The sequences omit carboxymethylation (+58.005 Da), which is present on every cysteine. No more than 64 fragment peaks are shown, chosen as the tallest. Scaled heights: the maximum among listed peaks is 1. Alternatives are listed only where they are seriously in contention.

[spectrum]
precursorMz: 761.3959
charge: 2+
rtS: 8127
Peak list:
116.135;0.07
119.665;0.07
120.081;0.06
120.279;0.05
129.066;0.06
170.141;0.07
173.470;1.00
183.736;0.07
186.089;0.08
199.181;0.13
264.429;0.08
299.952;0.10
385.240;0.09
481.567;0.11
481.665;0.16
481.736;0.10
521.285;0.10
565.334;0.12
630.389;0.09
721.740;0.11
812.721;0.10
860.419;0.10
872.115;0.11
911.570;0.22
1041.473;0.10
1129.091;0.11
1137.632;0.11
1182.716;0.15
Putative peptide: AGGAQSWLWFATVK [highly likely]
Mods: none | Theoretical neutral mass: 1520.7776 Da | Mass error: -0.2 ppm | Cleavages seen: 4 of 13 | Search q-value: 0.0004 | Taxon: Homo sapiens | Observed mass: 1520.777 Da | Order taken from the database: A1-G2, A4-Q5, S6-W9, F10-K14
Ions assigned:
- immonium F, 120.081
- b2, 129.066
- b3, 186.089
- y5, 565.334
- y9, 1137.632

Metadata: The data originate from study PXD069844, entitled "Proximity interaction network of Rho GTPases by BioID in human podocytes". Sampled organism(s): Homo sapiens. Sample details: material: immortalized podocytes, streptavidin pulldown; treatment: BioID bait Rac1; genotype: wild type. Digestion was done with trypsin. Recorded on Orbitrap Fusion.